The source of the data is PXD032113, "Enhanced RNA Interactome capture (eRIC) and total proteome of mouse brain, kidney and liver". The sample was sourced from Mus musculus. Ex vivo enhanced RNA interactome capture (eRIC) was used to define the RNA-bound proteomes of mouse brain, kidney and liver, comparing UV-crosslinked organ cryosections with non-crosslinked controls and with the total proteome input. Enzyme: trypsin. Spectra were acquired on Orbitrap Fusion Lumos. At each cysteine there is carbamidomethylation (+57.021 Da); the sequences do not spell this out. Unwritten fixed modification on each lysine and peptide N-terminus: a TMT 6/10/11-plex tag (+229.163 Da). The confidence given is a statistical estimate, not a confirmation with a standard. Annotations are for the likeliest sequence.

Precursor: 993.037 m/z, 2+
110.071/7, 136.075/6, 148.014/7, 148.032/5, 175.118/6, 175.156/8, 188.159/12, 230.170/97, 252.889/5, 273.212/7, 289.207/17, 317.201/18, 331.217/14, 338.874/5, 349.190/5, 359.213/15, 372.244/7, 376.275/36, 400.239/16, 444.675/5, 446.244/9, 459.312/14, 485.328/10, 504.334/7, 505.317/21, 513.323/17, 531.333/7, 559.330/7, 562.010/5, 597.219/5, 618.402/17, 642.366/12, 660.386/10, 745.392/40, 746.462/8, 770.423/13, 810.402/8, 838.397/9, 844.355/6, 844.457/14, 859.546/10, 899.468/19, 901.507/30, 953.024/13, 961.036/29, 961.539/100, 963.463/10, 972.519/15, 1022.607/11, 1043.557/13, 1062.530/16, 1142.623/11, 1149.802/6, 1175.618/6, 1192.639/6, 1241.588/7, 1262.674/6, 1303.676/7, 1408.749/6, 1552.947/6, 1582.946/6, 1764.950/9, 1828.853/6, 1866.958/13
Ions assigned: 136.08: Y immonium; 230.17: cleaved tag; 289.21: a1; 317.20: b1; 376.28: y1; 400.24: b2-CH4SO; 505.32: y2; 513.32: b3-CH4SO; 618.40: y3; 642.37: b4-CH4SO; 746.46: y4; 770.42: b5-CH4SO; 859.55: y5; 899.47: b6-CH4SO; 961.04: precursor-CH4SO^2+; 963.46: b6; 1022.61: y6; 1062.53: b7-CH4SO; 1175.62: b8-CH4SO; 1262.67: y8-NH3; 1303.68: b9-CH4SO; 1408.75: y9
Rank 1: SM(+15.99)IEQEYLQIEK
How sure: confident, 99%
Organism: Mus musculus
Order not shown by the fragments: M2-I3, E4-E6